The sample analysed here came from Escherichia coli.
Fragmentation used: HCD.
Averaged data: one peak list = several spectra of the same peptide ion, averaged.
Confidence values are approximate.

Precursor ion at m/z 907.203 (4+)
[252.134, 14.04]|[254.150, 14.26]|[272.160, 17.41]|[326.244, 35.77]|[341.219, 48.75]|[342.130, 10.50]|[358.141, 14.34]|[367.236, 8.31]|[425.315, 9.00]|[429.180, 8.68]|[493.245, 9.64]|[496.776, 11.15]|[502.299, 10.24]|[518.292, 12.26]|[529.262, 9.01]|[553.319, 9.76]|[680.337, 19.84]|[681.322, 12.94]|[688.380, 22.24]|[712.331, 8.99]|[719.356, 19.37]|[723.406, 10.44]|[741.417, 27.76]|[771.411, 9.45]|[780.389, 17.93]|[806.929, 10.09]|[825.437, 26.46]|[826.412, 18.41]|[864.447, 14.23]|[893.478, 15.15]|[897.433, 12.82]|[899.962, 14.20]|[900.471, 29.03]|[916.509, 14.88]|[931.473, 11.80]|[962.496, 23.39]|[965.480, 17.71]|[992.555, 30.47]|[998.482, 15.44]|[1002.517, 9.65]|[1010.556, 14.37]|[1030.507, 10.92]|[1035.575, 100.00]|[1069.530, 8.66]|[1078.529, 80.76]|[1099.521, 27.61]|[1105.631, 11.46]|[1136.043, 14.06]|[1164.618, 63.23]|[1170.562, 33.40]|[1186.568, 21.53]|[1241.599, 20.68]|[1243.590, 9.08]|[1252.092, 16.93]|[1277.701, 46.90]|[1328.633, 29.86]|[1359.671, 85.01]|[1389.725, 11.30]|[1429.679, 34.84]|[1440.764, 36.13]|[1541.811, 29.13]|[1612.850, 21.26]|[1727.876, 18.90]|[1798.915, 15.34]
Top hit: VILVNSN[Deamidated]PATIMTDPEMADATYIEPIHWEVVR (confidence 0.55); VILVN[Deamidated]SNPATIMTDPEMADATYIEPIHWEVVR (confidence 0.45)
Interpreted peaks (top candidate): [(326.244, "b(3)"), (342.130, "internal DPE"), (358.141, "internal PEM"), (425.315, "b(4)"), (429.180, "internal PEMA"), (502.299, "y(4)"), (518.292, "y(8)(2+)"), (688.380, "y(5)"), (719.356, "y(18)(3+)"), (723.406, "b(7)-H2O"), (741.417, "b(7)"), (771.411, "y(12)(2+)"), (806.929, "y(13)(2+)"), (825.437, "y(6)"), (864.447, "y(14)(2+)"), (899.962, "y(15)(2+)"), (900.471, "y(15)(2+) 13C"), (965.480, "y(16)(2+)"), (1010.556, "b(10)"), (1035.575, "y(8)"), (1069.530, "y(18)-H2O(2+)"), (1078.529, "y(18)(2+)"), (1105.631, "b(11)-H2O"), (1136.043, "y(19)(2+)"), (1164.618, "y(9)"), (1186.568, "y(20)(2+)"), (1252.092, "y(21)(2+)"), (1277.701, "y(10)"), (1440.764, "y(11)"), (1541.811, "y(12)"), (1612.850, "y(13)"), (1727.876, "y(14)"), (1798.915, "y(15)")]